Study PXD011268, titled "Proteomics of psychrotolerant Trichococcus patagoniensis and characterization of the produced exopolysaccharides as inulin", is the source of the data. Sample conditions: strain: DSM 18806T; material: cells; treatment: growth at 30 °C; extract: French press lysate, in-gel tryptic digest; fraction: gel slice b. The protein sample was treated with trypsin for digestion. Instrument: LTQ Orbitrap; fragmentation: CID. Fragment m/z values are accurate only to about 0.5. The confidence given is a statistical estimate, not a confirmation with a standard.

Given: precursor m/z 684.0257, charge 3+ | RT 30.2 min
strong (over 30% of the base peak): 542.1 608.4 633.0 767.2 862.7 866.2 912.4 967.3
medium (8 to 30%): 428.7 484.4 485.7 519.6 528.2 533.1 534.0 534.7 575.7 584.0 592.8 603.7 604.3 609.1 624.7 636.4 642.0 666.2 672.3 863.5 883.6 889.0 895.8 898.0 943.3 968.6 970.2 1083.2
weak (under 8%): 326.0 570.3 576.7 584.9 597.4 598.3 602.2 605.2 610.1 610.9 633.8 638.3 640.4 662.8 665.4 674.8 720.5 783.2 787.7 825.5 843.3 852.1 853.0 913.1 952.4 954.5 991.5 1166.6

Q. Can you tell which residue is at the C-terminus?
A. Lysine [K].

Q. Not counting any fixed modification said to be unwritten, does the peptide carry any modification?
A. None.

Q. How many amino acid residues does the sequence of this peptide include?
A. The peptide is 18 residues long.

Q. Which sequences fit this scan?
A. AALEEARDNITVYQESIK
P(correct): 0.99
Not ruled out: none

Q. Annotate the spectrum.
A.
428.7  b8(2+)
484.4  y8(2+)
485.7  b9(2+)
533.1  b10-H2O(2+)
542.1  b10(2+)
592.8  b11(2+)
642.0  b12(2+)
767.2  y6
787.7  b14(2+)
843.3  b15-H2O(2+)
866.2  y7
889.0  y15-H2O(2+)
895.8  b16(2+)
898.0  y15(2+)
943.3  b17-H2O(2+)
954.5  y16(2+)
967.3  y8
970.2  b9

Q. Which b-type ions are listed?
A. b8, b9, b10, b11, b12, b14 and b16.

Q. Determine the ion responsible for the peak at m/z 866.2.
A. The ion y7 accounts for m/z 866.2: the last 7 residues (VYQESIK), charge 1+.

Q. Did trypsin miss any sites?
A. Yes, 1; the enzyme did not cut after R7.